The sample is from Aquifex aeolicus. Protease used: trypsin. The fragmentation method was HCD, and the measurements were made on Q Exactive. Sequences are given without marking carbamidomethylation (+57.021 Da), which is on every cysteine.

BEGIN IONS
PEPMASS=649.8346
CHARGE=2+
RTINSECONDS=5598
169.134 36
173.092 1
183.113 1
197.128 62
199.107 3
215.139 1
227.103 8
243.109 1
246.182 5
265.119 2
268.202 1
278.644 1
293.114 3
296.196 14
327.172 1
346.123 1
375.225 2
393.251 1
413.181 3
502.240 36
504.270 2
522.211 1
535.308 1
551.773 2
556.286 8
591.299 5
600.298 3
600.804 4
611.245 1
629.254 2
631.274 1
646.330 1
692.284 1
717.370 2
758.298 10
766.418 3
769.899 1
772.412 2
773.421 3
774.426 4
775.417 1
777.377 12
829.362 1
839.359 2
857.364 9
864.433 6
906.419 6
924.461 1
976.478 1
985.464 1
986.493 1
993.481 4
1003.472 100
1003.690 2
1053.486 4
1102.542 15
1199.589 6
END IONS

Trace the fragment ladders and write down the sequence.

Precursor neutral mass is 1297.655 Da (m/z 649.8346, charge state 2+).

y ions read from the C-terminal end; the starting point is water plus a proton (19.018):
y2 246.182: +227.164 = a gap that fits K + V (order open)
y3 375.225: +129.043 = E
y4 504.270: +129.045 = E
y5 591.299: +87.029 = S
y6 777.377: +186.078 = W
y7 906.419: +129.042 = E
y8 1003.472: +97.053 = P
y9 1102.542: +99.070 = V
y10 1199.589: +97.047 = P
Spacing between the final y ion and MH+: 99.07 = V

b series (read from the N-terminus; start 1.007, a proton):
b2 197.128: +196.121 = a gap that fits P + V (order open)
b3 296.196: +99.068 = V
b4 393.251: +97.055 = P
b? 1053.486: +660.235 = a gap, left open
Last b ion to whole peptide (MH+, less water): 227.17 = a gap that fits K + V (order open)

Partial sequence: VPVPEWSEE[gap 227.164].

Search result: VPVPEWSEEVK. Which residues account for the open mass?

The gap of 227.164 is VK, calculated 227.163.
Whole peptide: calculated 1297.655 Da, measured 1297.655.

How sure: secure, 99%
Fragment assignments:
- a2, 169.13
- b2, 197.13
- int. PE-CO, 199.11
- int. PE, 227.10
- y2, 246.18
- a3, 268.20
- b3, 296.20
- int. SEE, 346.12
- y3, 375.23
- b4, 393.25
- int. PEW, 413.18
- y8^2, 502.24
- y4, 504.27
- y9^2, 551.77
- y5, 591.30
- y10^2, 600.30
- y10^2+i, 600.80
- int. PEWSE, 629.25
- int. PEWSEE, 758.30
- y6, 777.38
- y7, 906.42
- y8-H2O, 985.46
- y8, 1003.47
- b9, 1053.49
- y9, 1102.54
- y10, 1199.59